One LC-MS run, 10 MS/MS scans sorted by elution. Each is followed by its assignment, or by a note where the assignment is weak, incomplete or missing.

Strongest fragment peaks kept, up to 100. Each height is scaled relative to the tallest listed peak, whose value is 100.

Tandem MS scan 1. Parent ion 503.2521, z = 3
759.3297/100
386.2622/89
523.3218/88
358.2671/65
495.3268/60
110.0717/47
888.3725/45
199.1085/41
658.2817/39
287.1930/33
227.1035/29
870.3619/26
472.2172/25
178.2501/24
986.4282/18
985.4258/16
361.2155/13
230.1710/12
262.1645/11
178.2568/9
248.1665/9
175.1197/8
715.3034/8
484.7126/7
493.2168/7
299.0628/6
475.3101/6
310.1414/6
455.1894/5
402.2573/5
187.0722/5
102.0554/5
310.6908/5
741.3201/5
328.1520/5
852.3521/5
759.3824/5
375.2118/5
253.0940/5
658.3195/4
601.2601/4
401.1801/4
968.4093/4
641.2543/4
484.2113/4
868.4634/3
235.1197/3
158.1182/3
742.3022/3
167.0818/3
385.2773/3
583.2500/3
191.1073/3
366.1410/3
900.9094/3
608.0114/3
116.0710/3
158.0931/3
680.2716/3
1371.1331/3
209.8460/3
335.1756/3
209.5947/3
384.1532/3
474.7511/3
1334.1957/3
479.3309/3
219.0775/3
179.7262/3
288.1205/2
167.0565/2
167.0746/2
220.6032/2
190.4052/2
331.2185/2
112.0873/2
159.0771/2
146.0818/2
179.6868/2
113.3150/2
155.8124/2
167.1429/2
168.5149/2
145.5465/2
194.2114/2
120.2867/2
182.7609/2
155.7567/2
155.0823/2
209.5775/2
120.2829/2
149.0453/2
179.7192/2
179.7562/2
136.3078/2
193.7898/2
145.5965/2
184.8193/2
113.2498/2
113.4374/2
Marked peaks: 175.1197 -> y1 | 401.1801 -> y3 | 472.2172 -> y4 | 601.2601 -> y5 | 658.2817 -> y6 | 759.3297 -> y7 | 888.3725 -> y8 | 985.4258 -> y9 | 493.2168 -> y9²⁺ | 287.1930 -> b1 | 386.2622 -> b2 | 523.3218 -> b3 | 262.1645 -> b3²⁺ | 310.6908 -> b4²⁺ | 375.2118 -> b5²⁺ | 158.0931 -> y1-NH3 | 384.1532 -> y3-NH3 | 455.1894 -> y4-NH3 | 583.2500 -> y5-H2O | 641.2543 -> y6-NH3 | 741.3201 -> y7-H2O | 742.3022 -> y7-NH3 | 870.3619 -> y8-H2O | 484.2113 -> y9-H2O²⁺ | 358.2671 -> a2 | 495.3268 -> a3 | 159.0771 -> internal TG | 187.0722 -> internal GE | 199.1085 -> internal PE-CO | 227.1035 -> internal PE | 235.1197 -> internal HP | 288.1205 -> internal ETG | 310.1414 -> internal PET-H2O | 328.1520 -> internal PET | 102.0554 -> E immonium | 110.0717 -> H immonium | 112.0873 -> R-NH3 immonium | 230.1710 -> cleaved tag | 986.4282 -> y9 M+1
Proposed sequence: [+229.1629]-GVHPETGEAD[-18.0106]ER
ID confidence: uncertain, 60%
Other contenders: [+229.1629]-GVHPETGEADE[-18.0106]R (outside chance, 30%)
Too few site-determining ions to place the modification firmly.

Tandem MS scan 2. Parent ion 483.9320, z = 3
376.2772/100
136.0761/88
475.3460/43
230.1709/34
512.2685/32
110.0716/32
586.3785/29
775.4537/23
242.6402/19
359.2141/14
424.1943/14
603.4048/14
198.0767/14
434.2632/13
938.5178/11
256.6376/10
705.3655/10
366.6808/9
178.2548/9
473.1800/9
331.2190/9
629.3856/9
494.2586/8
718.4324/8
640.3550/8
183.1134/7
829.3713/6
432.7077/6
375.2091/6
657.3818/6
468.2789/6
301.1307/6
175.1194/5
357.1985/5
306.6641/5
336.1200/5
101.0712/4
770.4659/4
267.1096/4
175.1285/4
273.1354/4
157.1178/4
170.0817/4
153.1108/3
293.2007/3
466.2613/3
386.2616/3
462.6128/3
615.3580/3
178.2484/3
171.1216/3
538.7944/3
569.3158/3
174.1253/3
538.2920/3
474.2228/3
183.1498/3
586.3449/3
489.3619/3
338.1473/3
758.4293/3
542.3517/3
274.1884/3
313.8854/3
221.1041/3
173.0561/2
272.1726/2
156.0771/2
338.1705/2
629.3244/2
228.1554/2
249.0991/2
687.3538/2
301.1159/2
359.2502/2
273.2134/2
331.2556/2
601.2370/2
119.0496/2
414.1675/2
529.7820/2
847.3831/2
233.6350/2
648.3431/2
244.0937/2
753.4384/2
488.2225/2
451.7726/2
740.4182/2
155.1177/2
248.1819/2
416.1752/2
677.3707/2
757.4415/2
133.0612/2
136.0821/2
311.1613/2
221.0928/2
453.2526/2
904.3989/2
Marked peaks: 376.2772 -> y1 | 475.3460 -> y2 | 603.4048 -> y3 | 718.4324 -> y4 | 775.4537 -> y5 | 938.5178 -> y6 | 359.2141 -> b1 | 512.2685 -> b2 | 256.6376 -> b2²⁺ | 338.1705 -> b3²⁺ | 366.6808 -> b4²⁺ | 847.3831 -> b5 | 424.1943 -> b5²⁺ | 488.2225 -> b6²⁺ | 359.2502 -> y1-NH3 | 586.3785 -> y3-NH3 | 757.4415 -> y5-H2O | 758.4293 -> y5-NH3 | 494.2586 -> b2-H2O | 829.3713 -> b5-H2O | 331.2190 -> a1 | 173.0561 -> internal GD | 221.0928 -> internal YG | 244.0937 -> internal DQ | 301.1159 -> internal GDQ | 336.1200 -> internal YGD | 101.0712 -> Q immonium | 110.0716 -> H immonium | 136.0761 -> Y immonium | 230.1709 -> cleaved tag
Proposed sequence: [+229.1629]-EH[+15.9949]YGDQVK[+229.1629]
ID confidence: favoured, 65%
Other contenders: none found

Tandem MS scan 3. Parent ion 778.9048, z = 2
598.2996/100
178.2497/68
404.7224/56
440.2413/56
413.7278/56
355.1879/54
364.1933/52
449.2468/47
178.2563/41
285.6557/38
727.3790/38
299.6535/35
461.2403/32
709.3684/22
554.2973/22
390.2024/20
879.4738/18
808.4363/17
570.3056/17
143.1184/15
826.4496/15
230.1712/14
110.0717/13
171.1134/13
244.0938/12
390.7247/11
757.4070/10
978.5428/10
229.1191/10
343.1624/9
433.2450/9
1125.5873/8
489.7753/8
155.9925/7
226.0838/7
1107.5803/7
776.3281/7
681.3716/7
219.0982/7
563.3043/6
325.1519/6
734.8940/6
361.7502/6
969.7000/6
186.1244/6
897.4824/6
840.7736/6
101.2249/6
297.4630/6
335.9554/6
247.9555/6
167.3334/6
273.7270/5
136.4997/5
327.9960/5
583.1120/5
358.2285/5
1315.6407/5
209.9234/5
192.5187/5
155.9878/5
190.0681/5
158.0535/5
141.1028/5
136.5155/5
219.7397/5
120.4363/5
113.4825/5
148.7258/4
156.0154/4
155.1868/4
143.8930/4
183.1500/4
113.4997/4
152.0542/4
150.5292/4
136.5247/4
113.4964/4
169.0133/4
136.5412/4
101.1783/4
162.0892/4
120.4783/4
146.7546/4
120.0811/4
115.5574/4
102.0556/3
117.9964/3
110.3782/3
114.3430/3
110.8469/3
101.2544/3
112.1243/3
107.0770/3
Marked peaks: no assignments
Proposed sequence: no reliable match

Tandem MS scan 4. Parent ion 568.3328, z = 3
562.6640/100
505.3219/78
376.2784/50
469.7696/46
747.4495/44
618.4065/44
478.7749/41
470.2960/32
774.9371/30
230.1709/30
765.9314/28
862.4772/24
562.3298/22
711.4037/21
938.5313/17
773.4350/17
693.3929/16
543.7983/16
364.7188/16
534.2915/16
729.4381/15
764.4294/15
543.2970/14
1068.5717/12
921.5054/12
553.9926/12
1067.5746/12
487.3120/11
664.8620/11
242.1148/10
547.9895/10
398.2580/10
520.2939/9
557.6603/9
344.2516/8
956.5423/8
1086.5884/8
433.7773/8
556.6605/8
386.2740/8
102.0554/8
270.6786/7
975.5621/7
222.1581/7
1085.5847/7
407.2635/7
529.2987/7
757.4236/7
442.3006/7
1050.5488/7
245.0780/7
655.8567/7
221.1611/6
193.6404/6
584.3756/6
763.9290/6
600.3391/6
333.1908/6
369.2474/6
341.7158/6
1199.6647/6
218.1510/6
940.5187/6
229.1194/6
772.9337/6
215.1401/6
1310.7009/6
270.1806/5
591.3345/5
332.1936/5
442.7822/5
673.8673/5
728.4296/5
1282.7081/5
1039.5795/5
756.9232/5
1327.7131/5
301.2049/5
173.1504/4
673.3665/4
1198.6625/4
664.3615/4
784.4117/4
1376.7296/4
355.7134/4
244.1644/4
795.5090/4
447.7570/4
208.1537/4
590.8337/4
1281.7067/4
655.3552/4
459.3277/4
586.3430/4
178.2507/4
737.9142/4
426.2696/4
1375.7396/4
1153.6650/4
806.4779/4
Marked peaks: 376.2784 -> y1 | 505.3219 -> y2 | 618.4065 -> y3 | 747.4495 -> y4 | 862.4772 -> y5 | 975.5621 -> y6 | 386.2740 -> b1 | 193.6404 -> b1²⁺ | 244.1644 -> b2²⁺ | 728.4296 -> b4 | 364.7188 -> b4²⁺ | 956.5423 -> b6 | 478.7749 -> b6²⁺ | 1085.5847 -> b7 | 543.2970 -> b7²⁺ | 1198.6625 -> b8 | 1327.7131 -> b9 | 664.3615 -> b9²⁺ | 487.3120 -> y2-H2O | 729.4381 -> y4-H2O | 1086.5884 -> y7-NH3 | 543.7983 -> y7-NH3²⁺ | 470.2960 -> b2-NH3 | 711.4037 -> b4-NH3 | 355.7134 -> b4-H2O²⁺ | 938.5313 -> b6-H2O | 469.7696 -> b6-H2O²⁺ | 1067.5746 -> b7-H2O | 534.2915 -> b7-H2O²⁺ | 590.8337 -> b8-H2O²⁺ | 655.3552 -> b9-H2O²⁺ | 459.3277 -> a2 | 562.3298 -> prec-H2O³⁺ | 229.1194 -> internal LD | 242.1148 -> internal P[+15.9949]Q | 245.0780 -> internal DE | 102.0554 -> E immonium | 230.1709 -> cleaved tag | 591.3345 -> b8-H2O²⁺ M+1 | 1068.5717 -> b7-H2O M+1 | 1199.6647 -> b8 M+1
Proposed sequence: [+229.1629]-RTP[+15.9949]QLDELEK[+229.1629]
ID confidence: favoured, 70%
Other contenders: none found

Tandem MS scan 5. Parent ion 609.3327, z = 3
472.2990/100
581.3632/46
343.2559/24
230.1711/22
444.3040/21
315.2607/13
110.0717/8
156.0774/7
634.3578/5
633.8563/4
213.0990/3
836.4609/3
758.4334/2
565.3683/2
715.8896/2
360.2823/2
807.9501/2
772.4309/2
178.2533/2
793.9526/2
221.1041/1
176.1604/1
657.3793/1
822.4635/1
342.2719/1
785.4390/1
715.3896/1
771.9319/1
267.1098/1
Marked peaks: 156.0774 -> y1 | 213.0990 -> y2 | 657.3793 -> b4 | 785.4390 -> b6 | 633.8563 -> b10²⁺ | 715.3896 -> b11²⁺ | 771.9319 -> b12²⁺ | 110.0717 -> H immonium | 230.1711 -> cleaved tag | 634.3578 -> b10²⁺ M+1
Proposed sequence: [+229.1629]-GLQEAGIRPDYLAGH
ID confidence: probable, 90%
Other contenders: none found

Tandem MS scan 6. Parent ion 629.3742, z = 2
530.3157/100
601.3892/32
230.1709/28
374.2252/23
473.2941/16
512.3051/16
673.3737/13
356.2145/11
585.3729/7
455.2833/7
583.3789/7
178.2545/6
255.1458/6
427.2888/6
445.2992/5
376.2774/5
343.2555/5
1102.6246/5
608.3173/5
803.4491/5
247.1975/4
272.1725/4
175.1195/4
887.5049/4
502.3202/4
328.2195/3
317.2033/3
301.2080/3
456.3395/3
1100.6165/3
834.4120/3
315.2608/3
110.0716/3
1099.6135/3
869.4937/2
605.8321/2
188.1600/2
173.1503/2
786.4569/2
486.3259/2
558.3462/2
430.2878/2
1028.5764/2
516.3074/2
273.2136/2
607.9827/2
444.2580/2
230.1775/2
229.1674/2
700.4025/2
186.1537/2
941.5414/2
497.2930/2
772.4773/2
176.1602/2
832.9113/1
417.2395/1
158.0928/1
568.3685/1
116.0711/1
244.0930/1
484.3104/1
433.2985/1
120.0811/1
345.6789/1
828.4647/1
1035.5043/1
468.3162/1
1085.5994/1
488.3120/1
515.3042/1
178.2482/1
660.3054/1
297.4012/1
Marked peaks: 175.1195 -> y1 | 272.1725 -> y2 | 585.3729 -> y5 | 700.4025 -> y6 | 828.4647 -> y7 | 941.5414 -> y8 | 317.2033 -> b1 | 430.2878 -> b2 | 558.3462 -> b3 | 673.3737 -> b4 | 786.4569 -> b5 | 887.5049 -> b6 | 158.0928 -> y1-NH3 | 255.1458 -> y2-NH3 | 869.4937 -> b6-H2O | 230.1709 -> cleaved tag
Proposed sequence: [+229.1629]-SIQDITVPR
ID confidence: probable, 90%
Other contenders: none found

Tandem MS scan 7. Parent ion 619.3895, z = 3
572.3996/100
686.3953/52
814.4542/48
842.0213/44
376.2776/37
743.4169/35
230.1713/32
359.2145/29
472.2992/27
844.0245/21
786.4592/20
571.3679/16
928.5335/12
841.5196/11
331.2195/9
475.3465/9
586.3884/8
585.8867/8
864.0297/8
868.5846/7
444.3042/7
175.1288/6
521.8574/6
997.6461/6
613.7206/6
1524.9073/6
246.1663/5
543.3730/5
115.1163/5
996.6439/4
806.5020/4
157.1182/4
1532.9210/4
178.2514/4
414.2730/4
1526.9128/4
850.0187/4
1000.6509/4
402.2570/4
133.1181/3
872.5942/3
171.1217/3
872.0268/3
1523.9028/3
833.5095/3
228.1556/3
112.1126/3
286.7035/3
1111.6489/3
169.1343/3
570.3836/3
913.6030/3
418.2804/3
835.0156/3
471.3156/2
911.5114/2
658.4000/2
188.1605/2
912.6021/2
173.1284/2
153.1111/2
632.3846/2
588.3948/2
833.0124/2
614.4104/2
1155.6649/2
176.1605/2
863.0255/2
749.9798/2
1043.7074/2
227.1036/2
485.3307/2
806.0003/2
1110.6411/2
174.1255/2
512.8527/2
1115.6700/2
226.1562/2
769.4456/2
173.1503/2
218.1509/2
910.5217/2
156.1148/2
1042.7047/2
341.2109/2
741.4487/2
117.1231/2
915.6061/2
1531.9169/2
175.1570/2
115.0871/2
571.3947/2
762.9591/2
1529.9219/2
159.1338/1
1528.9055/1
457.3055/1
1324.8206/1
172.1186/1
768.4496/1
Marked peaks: 376.2776 -> y1 | 475.3465 -> y2 | 572.3996 -> y3 | 286.7035 -> y3²⁺ | 1042.7047 -> y5 | 521.8574 -> y5²⁺ | 585.8867 -> y7²⁺ | 359.2145 -> b1 | 472.2992 -> b2 | 571.3679 -> b3 | 686.3953 -> b4 | 743.4169 -> b5 | 814.4542 -> b6 | 331.2195 -> a1 | 444.3042 -> a2 | 543.3730 -> a3 | 658.4000 -> a4 | 786.4592 -> a6 | 613.7206 -> prec-NH3³⁺ | 471.3156 -> internal P[+15.9949]K[+229.1629] | 230.1713 -> cleaved tag | 586.3884 -> y7²⁺ M+1 | 1043.7074 -> y5 M+1
Proposed sequence: [+229.1629]-ELVDGAP[+15.9949]K[+229.1629]PVK[+229.1629]
ID confidence: uncertain, 45%
Other contenders: [+229.1629]-ELVDGAPK[+229.1629]P[+15.9949]VK[+229.1629] (outside chance, 30%)
Too few site-determining ions to place the modification firmly.

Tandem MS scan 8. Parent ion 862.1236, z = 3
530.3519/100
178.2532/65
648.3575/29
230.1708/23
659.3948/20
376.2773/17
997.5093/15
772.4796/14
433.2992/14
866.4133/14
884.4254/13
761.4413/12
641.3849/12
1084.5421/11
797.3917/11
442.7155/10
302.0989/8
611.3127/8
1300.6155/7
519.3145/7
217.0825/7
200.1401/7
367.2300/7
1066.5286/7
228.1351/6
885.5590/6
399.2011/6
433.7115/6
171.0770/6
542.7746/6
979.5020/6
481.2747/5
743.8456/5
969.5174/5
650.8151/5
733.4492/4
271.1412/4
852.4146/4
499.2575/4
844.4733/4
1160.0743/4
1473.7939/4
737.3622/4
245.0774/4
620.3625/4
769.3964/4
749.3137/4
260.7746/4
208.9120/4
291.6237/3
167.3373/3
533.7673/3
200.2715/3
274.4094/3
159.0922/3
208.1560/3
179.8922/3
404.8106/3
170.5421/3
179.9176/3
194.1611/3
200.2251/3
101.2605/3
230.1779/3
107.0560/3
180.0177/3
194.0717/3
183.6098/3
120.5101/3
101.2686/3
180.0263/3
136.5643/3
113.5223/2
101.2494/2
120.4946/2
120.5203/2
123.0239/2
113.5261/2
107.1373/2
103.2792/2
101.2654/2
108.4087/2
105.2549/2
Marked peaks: 376.2773 -> y1 | 433.2992 -> y2 | 530.3519 -> y3 | 659.3948 -> y4 | 772.4796 -> y5 | 885.5590 -> y6 | 367.2300 -> b1 | 481.2747 -> b2 | 797.3917 -> b4 | 399.2011 -> b4²⁺ | 884.4254 -> b5 | 442.7155 -> b5²⁺ | 997.5093 -> b6 | 499.2575 -> b6²⁺ | 1084.5421 -> b7 | 542.7746 -> b7²⁺ | 1300.6155 -> b9 | 650.8151 -> b9²⁺ | 743.8456 -> b11²⁺ | 641.3849 -> y4-H2O | 866.4133 -> b5-H2O | 433.7115 -> b5-H2O²⁺ | 979.5020 -> b6-H2O | 1066.5286 -> b7-H2O | 533.7673 -> b7-H2O²⁺ | 769.3964 -> a4 | 969.5174 -> a6 | 200.1401 -> internal NL-CO | 217.0825 -> internal TD | 228.1351 -> internal NL | 245.0774 -> internal DE | 271.1412 -> internal GVN | 302.0989 -> internal DEG | 159.0922 -> W immonium | 230.1708 -> cleaved tag
Proposed sequence: [+229.1629]-HNNW[+15.9949]SLSTDEGVNLLEPGK[+229.1629]
ID confidence: uncertain, 50%
Other contenders: none found

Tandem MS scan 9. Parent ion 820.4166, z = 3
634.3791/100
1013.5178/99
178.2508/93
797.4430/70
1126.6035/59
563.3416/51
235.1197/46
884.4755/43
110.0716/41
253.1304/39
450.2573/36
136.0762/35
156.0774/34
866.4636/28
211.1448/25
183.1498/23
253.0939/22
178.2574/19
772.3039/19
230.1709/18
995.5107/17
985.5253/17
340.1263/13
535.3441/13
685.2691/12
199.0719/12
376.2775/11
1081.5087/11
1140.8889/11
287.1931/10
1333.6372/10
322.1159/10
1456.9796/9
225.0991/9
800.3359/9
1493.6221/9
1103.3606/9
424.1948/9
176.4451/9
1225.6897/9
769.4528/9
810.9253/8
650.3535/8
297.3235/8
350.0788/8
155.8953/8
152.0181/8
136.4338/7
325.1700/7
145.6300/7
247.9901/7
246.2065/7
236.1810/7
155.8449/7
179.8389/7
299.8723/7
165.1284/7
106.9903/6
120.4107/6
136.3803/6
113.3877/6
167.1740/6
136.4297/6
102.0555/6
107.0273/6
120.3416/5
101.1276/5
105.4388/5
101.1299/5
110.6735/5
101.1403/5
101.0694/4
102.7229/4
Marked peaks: 156.0774 -> y1 | 253.1304 -> y2 | 424.1948 -> y4 | 800.3359 -> y7 | 1333.6372 -> y12 | 287.1931 -> b1 | 450.2573 -> b2 | 563.3416 -> b3 | 634.3791 -> b4 | 797.4430 -> b5 | 884.4755 -> b6 | 1013.5178 -> b7 | 1126.6035 -> b8 | 235.1197 -> y2-H2O | 866.4636 -> b6-H2O | 995.5107 -> b7-H2O | 535.3441 -> a3 | 769.4528 -> a5 | 985.5253 -> a7 | 183.1498 -> internal LP-CO | 211.1448 -> internal LP | 225.0991 -> internal SH | 253.0939 -> internal HD | 322.1159 -> internal SHD-H2O | 340.1263 -> internal SHD | 102.0555 -> E immonium | 110.0716 -> H immonium | 136.0762 -> Y immonium | 230.1709 -> cleaved tag
Proposed sequence: [+229.1629]-GYLAYSELPLVSHDFNGNPH
ID confidence: secure, 99%
Other contenders: none found

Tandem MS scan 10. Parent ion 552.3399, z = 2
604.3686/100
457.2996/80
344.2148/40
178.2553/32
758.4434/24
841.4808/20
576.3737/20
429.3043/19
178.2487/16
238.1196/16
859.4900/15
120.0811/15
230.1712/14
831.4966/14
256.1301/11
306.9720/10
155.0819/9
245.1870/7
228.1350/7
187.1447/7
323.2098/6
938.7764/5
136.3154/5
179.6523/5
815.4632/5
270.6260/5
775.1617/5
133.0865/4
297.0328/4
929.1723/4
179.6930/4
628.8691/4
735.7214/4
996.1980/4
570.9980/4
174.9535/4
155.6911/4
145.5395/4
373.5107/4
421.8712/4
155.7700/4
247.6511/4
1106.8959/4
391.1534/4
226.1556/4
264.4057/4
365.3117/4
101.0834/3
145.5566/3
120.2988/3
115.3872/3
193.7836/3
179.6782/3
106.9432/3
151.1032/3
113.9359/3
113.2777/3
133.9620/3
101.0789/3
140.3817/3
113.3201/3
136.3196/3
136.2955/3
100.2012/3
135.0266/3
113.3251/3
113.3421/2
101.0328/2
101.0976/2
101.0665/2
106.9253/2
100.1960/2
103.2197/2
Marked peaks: 245.1870 -> y2 | 344.2148 -> b1 | 457.2996 -> b2 | 604.3686 -> b3 | 758.4434 -> b5 | 859.4900 -> b6 | 841.4808 -> b6-H2O | 429.3043 -> a2 | 576.3737 -> a3 | 831.4966 -> a6 | 155.0819 -> internal PG | 238.1196 -> internal PGT-H2O | 256.1301 -> internal PGT | 120.0811 -> F immonium | 230.1712 -> cleaved tag
Proposed sequence: [+229.1629]-NLFPGTIL
ID confidence: probable, 90%
Other contenders: none found

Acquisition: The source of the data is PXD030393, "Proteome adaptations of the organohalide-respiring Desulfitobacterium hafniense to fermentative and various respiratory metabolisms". Species: Desulfitobacterium hafniense DCB-2. Conditions of this sample: strain: DCB-2; material: cells; extract: OFF-Gel peptide fraction; fraction: 03. The protease here was trypsin. Instrument and fragmentation method: Orbitrap Fusion Lumos, HCD.